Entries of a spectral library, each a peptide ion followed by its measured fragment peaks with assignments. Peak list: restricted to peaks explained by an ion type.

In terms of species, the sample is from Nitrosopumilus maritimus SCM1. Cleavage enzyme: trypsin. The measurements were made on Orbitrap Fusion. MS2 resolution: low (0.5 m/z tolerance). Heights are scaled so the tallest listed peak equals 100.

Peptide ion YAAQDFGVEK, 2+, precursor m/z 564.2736
129.08	9	y1-18
147.09	11	y1
207.10	90	a2
235.11	66	b2
258.09	8	y2-18
276.19	14	y2
306.12	6	b3
375.28	5	y3
432.24	16	y4
579.37	25	y5
580.34	9	y5 13C
694.45	43	y6
695.38	13	y6 13C
804.44	6	y7-18
805.37	14	y7-17
806.40	8	y7-17 13C
822.47	27	y7
823.46	12	y7 13C
876.44	5	y8-17
893.50	100	y8
894.49	49	y8 13C
964.55	44	y9
965.49	28	y9 13C
Assignment confidence: almost certain

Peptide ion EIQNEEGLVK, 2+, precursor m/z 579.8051
129.09	93	y1-18
147.13	68	y1
215.19	100	a2
225.18	21	b2-18
243.07	22	b2
416.32	26	y4
545.38	34	y5
570.84	26	precursor-18^2
788.46	62	y7
899.41	29	y8-17
916.54	33	y8
1012.61	34	b9
Assignment confidence: almost certain

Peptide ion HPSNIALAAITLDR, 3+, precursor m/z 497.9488
157.16	13	y1-18
175.13	28	y1
235.18	29	b2
273.17	7	y2-17
275.22	5	b5^2
290.23	7	y2
310.75	20	b6^2
367.23	17	b7^2
402.83	13	b8^2
403.35	36	y3
404.32	6	y3 13C
436.30	20	b4
504.37	100	y4
505.35	24	y4 13C
531.32	10	b5-18
549.35	40	b5
550.33	13	b5 13C
602.35	15	b6-18 or b12^2
617.42	65	y5
618.44	23	y5 13C
620.38	71	b6
621.35	26	b6 13C
688.50	61	y6
689.45	25	y6 13C
715.47	7	b7-18
733.43	44	b7
734.47	19	b7 13C
759.50	55	y7
760.49	20	y7 13C
804.46	18	b8
805.50	8	b8 13C
872.54	24	y8
873.57	13	y8 13C
875.53	23	b9
876.52	11	b9 13C
Assignment confidence: almost certain

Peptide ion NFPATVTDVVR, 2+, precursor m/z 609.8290
120.09	16	imm. F
175.13	8	y1
234.15	67	a2
262.11	11	b2
341.22	3	b3-18
359.25	5	b3
373.27	9	y3
386.26	5	y7-18^2
470.28	23	y4-18 or y9-18^2
479.30	47	y9^2
488.35	5	y4
589.43	20	y5
590.38	7	y5 13C
688.47	13	y6
689.49	5	y6 13C
789.52	38	y7
790.50	16	y7 13C
842.54	4	y8-18
860.53	27	y8
861.56	9	y8 13C
939.57	3	y9-18
957.58	100	y9
958.56	52	y9 13C
Assignment confidence: almost certain